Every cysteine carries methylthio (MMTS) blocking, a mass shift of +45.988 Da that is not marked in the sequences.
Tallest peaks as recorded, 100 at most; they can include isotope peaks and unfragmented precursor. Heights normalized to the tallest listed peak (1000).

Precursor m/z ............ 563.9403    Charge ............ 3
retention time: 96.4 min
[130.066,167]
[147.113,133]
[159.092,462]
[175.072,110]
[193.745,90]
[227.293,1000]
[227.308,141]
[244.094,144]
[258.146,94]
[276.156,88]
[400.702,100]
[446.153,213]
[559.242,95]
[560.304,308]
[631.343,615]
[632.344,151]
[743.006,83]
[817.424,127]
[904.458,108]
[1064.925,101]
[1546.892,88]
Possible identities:
1) DSNEILNSWAGNLEK (0.99)
Modifications: none; Formula: C72H112N20O27; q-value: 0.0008; Neutral mass: 1688.799 Da
Annotation: y(6) at 631.343, imm. W at 159.092, y(5) at 560.304, b(4) at 446.153, y(2)-NH3²⁺ at 130.066, y(6) 13C at 632.344, internal NE at 244.094, y(1) at 147.113, y(7) at 817.424, a(2) at 175.072, y(8) at 904.458, y(7)-NH3²⁺ at 400.702, b(5) at 559.242, y(2)-H2O at 258.146, y(2) at 276.156

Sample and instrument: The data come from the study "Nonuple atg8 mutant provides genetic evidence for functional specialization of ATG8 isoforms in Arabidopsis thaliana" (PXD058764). Sample species: Arabidopsis thaliana. Conditions of this sample: strain: Col-0; material: seedlings, 7-day-old; extract: streptavidin pull-down of biotinylated proteins, on-bead trypsin digest. Enzyme used for proteolysis: trypsin. Recorded with HCD fragmentation (instrument: Orbitrap Exploris 480).